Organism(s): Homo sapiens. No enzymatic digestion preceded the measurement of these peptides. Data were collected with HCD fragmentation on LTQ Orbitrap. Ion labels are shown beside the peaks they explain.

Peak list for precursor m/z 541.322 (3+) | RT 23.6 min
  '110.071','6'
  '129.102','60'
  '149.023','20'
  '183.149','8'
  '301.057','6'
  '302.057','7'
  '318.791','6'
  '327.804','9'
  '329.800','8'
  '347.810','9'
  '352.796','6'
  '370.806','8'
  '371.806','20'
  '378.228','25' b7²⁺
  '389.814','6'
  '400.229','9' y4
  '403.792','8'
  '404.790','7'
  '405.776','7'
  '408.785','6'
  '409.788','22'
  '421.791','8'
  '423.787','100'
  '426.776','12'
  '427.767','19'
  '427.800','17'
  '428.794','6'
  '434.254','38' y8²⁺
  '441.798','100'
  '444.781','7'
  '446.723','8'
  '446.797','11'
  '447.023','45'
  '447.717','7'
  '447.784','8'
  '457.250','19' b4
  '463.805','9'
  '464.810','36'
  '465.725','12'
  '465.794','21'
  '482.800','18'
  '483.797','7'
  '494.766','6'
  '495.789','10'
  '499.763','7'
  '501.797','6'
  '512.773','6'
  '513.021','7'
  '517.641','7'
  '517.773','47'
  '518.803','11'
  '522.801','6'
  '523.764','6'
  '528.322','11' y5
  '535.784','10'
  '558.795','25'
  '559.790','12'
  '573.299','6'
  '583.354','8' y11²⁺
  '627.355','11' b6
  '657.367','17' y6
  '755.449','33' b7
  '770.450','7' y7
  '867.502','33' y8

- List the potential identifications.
    RGKDIGKPIEKGPRA (0.99)

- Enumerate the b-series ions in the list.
  b4, b6 and b7.

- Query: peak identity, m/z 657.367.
  m/z 657.367, ion y6, the last 6 residues (EKGPRA), charge 1+.

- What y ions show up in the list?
  y4, y5, y6, y7, y8 and y11.

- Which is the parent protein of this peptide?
  Endothelial differentiation-related factor 1 (EDF1, O60869), residues 133 to 147.